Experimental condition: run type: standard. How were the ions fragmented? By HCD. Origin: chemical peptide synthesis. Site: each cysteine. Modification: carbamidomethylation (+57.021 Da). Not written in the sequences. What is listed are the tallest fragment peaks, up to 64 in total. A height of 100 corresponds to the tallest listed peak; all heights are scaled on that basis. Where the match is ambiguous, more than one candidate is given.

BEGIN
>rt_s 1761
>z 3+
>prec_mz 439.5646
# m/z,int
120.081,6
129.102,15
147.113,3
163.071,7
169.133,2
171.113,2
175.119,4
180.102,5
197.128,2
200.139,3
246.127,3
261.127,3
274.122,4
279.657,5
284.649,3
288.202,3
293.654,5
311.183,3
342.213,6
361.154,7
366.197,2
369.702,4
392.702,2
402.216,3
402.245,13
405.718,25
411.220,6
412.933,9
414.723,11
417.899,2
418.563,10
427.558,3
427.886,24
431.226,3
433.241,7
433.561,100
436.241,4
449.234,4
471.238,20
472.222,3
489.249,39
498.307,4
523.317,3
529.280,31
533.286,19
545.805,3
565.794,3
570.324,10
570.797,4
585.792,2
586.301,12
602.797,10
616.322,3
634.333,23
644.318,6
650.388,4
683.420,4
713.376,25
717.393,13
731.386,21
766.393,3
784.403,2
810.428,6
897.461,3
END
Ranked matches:
* KCLSPPTMNLR (confidence 99%)
Modified residues: only the fixed ones | Calculated mass: 1315.6741 Da | Error: -1.6 ppm | Share of listed intensity explained: 62% | Bonds covered: 8 of 10 | Observed mass: 1315.672 Da
Ions assigned: y1 at 175.119; y2 at 288.202; y3 at 402.245; y4 at 533.286; y5 at 634.333; y6 at 731.386; y6++ at 366.197; y7++ at 414.723; b3 at 402.216; b4 at 489.249; b5 at 586.301; b5++ at 293.654; b7 at 784.403; b7++ at 392.702; y5-H2O at 616.322; y6-H2O at 713.376; y7-H2O at 810.428; y7-H2O++ at 405.718; y8-H2O at 897.461; y8-H2O++ at 449.234; y10-H2O++ at 585.792; b4-H2O at 471.238; b4-NH3 at 472.222; b5-H2O++ at 284.649; b7-H2O at 766.393; p-H2O+++ at 433.561; internal CL-CO at 246.127; internal CL at 274.122; internal CLS at 361.154